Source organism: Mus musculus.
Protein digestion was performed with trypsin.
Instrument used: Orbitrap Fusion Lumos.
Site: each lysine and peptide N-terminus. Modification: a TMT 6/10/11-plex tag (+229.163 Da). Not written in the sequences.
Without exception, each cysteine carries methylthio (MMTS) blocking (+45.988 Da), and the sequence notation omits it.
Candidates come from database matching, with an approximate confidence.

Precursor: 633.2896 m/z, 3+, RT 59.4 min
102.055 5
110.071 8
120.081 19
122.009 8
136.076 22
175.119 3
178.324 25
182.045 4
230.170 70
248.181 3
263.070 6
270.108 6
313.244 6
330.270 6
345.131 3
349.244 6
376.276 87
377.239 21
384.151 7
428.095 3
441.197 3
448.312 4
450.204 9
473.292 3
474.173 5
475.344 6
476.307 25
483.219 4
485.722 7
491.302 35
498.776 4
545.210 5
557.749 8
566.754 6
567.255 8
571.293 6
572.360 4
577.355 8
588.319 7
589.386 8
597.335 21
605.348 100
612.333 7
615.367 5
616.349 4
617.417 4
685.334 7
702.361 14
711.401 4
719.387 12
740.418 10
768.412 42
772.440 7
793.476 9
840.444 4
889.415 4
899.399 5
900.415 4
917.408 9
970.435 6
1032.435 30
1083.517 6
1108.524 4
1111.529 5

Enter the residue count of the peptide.
A total of 11 residues.

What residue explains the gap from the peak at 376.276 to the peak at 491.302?
gap=115.026; residue=aspartate (D); residue mass=115.027

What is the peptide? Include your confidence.
FVEYCDM(+15.99)NNDK [very strong, 99%]

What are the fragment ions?
ion	m/z
imm E	102.055
imm F	120.081
imm Y	136.076
cleaved tag	230.170
int. DM(+15.99)	263.070
a1	349.244
y1	376.276
b1	377.239
int. YCD	428.095
a2	448.312
y2-H2O	473.292
b2	476.307
y2	491.302
a3	577.355
y3-NH3	588.319
b3	605.348
y4-NH3	702.361
y4	719.387
a4	740.418
b4	768.412
a5	889.415
b5-H2O	899.399
b5	917.408
b6	1032.435

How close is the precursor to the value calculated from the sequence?
Against the calculated m/z of 633.2893, the error is +0.4 ppm.

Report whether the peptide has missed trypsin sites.
No missed sites.

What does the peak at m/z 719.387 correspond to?
m/z: 719.387 | Ion: y4 | Description: the last 4 residues (NNDK), charge 1+

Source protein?
SPARC-related modular calcium-binding protein 2 (Smoc2, Q8CD91), residues 392 to 402.